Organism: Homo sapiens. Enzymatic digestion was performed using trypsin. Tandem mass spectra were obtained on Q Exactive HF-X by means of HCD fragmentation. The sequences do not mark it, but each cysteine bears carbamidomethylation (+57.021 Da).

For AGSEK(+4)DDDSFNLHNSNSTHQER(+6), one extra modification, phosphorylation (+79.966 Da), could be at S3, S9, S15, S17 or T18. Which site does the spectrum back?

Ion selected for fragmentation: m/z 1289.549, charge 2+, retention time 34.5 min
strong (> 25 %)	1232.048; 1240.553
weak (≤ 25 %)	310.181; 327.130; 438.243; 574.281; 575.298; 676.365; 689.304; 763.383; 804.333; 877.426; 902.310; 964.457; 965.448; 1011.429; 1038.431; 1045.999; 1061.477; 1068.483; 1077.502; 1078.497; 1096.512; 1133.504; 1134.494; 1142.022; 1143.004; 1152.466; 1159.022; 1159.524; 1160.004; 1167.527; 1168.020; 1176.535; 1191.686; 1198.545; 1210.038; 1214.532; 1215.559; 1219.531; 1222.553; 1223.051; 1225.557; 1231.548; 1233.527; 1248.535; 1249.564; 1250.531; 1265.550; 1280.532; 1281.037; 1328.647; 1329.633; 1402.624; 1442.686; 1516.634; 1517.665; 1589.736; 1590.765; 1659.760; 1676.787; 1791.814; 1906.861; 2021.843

Placement on S3 fits y14 at 1676.787, y15 at 1791.814 and y16 at 1906.861; placement on S9 does not. On the basis of y9 at 1078.497, y10 at 1215.559 and y14 at 1676.787, the site that fits is S3, not S15. The signal assigned to y9 at 1078.497, y10 at 1215.559 and y14 at 1676.787 is compatible with S3 and not with S17. It is on S3, making the peptide AGS(ph)EK(+4)DDDSFNLHNSNSTHQER(+6).

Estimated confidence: confident, 99%
Fragment matches: 310.181: y2, 327.130: b4-H3PO4, 438.243: y3, 574.281: b6-H3PO4, 575.298: y4, 689.304: b7-H3PO4, 763.383: y6, 804.333: b8-H3PO4, 877.426: y7, 902.310: b8, 964.457: y8, 1011.429: y17++, 1038.431: b10-H3PO4, 1061.477: y9-NH3, 1068.483: y18-H2O++, 1077.502: y18++, 1078.497: y9, 1133.504: y19-NH3++, 1142.022: y19++, 1152.466: b11-H3PO4, 1176.535: y20-H3PO4++, 1198.545: y10-NH3, 1215.559: y10, 1240.553: p-H3PO4++, 1265.550: b12-H3PO4, 1280.532: p-H2O++, 1281.037: p-NH3++, 1328.647: y11, 1402.624: b13-H3PO4, 1442.686: y12, 1589.736: y13, 1659.760: y14-NH3, 1676.787: y14, 1791.814: y15, 1906.861: y16, 2021.843: y17